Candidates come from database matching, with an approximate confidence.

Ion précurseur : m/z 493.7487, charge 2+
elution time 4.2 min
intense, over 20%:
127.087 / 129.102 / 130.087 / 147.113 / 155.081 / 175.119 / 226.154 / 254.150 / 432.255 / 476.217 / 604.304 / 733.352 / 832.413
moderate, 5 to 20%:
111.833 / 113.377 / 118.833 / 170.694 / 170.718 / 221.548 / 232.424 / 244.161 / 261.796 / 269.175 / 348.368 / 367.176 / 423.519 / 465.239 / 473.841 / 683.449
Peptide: GPVEGDKER [99%]
PTMs: none
Formula: C40H67N13O16
Calculated monoisotopic mass: 985.4829 Da
Precursor error: -0.0 ppm
Backbone bonds with an ion: 6 of 8
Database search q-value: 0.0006
From protein: BZIP domain-containing protein (AXG93_942s1220, A0A176WBM1)
Protein positions: 442-450
Species: Marchantia polymorpha
Neutral mass: 985.483 Da
Peak assignments: 127.087 is a2 | 155.081 is b2 | 175.119 is y1 | 226.154 is a3 | 254.150 is b3 | 367.176 is y6^2 | 432.255 is y3 | 465.239 is y8^2 | 604.304 is y5 | 733.352 is y6 | 832.413 is y7

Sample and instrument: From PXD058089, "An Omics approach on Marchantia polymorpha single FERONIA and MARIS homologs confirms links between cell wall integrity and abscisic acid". Sample origin: Marchantia polymorpha. The sample: run type: fraction series; material: thallus with rhizoids; pooled conditions: Tak-1, Tak-2, Mpfer-1, Mpmri-1; extract: strong cation exchange fractionation; fraction: SCX fraction 7. The enzyme used for digestion was trypsin. Recorded with HCD fragmentation (instrument: Q Exactive Plus).